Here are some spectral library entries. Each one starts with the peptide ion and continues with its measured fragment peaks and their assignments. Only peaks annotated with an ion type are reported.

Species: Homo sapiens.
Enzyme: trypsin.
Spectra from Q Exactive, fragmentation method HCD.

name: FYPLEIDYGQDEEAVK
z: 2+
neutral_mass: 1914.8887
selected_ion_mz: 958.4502
MZ: [1605.7717,1395.6125,1266.5868,1153.5035,1038.4692,875.4151,803.8879,803.3843,575.3030,568.2958,453.2708,446.2579,340.1858,317.2184,311.1389,283.1450,243.1319,211.1440,183.1493,147.1130,136.0754]
intensity: [23,43,41,86,62,58,34,26,10,26,12,6,100,7,20,51,5,55,70,20,50]
ann: ["y14+","y12+","y11+","y10+","y9+","y8+","y14++ 13C","y14++","y5+","internal-PLEID","internal-PLEI","y4+","internal-PLE","y3+","b2+","a2+","internal-LE","internal-PL","internal-PL-CO","y1+","Imm-Y"]
Confidence: firm